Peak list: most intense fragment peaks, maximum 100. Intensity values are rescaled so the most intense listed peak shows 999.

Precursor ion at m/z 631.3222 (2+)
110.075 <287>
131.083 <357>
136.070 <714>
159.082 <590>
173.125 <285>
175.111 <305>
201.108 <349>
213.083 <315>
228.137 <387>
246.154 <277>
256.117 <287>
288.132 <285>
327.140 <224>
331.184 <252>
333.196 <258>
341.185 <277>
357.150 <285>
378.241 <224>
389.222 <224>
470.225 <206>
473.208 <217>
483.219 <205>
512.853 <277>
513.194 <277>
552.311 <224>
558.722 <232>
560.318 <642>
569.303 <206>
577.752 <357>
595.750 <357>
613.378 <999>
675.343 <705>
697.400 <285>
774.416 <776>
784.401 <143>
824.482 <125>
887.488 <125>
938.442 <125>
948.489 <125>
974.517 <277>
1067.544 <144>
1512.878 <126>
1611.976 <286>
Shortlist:
1. TGESLVDASAGVR (probable)
Monoisotopic mass: 1260.6310 Da; Precursor mass error: -0.9 ppm; Intensity explained: 27%; Backbone bonds with an ion: 5 of 12; Organism: Corynebacterium glutamicum; Measured neutral mass: 1260.630 Da; Order not shown by the fragments: T1-E3, A8-R13
Peak labels: y6 = 560.318, y7 = 675.343, y8 = 774.416, y9 = 887.488, y10 = 974.517, b5-H2O = 470.225, b6-H2O = 569.303, a2 = 131.083, int(AGV) = 228.137

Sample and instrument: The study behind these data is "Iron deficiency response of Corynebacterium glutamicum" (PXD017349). The specimen is from Corynebacterium glutamicum ATCC 13032. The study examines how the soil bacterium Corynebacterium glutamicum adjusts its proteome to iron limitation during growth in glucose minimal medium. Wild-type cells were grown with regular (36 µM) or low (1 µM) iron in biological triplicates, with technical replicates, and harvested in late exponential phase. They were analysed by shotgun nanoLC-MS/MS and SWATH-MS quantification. Experimental condition: strain: ATCC 13032; genotype: wild type; material: cells; medium: glucose minimal medium; time: late exponential phase; treatment: regular iron; dose: 36 µM iron. Proteolysis was carried out with trypsin. Acquisition was done on TripleTOF 6600.